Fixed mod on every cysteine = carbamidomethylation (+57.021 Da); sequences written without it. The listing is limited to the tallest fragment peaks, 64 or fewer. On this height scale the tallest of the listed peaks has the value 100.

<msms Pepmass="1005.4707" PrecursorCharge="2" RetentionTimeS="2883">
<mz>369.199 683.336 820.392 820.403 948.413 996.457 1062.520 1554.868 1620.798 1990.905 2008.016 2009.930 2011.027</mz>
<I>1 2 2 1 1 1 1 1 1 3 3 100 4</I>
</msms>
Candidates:
1) [Gln->pyro-Glu]-QFMTSEQLLEHWQGHR (confidence 90%)
Elemental formula: C89H128N26O26S
Calculated monoisotopic mass: 2008.9214 Da
Backbone bonds with an ion: 5 of 15
Organism: Chryseobacterium nematophagum
Neutral mass: 2008.927 Da
Residues whose order the peaks leave open: Q1-M3, T4-L8, L9-E10, W12-Q13, G14-R16
Identified fragments: 369.199 -> y3, 683.336 -> y5, 820.392 -> y6, 1062.520 -> y8, 1620.798 -> y13, 948.413 -> b8, 996.457 -> precursor-H2O(2+), 2009.930 -> precursor

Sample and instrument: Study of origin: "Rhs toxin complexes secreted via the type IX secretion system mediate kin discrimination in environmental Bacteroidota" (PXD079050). Origin (species): Chryseobacterium nematophagum. Conditions of this sample: material: culture supernatant (secreted proteins); genotype: wild type; time: overnight culture; extract: TCA precipitation. Proteolysis was carried out with trypsin. Instrument for these spectra: timsTOF HT.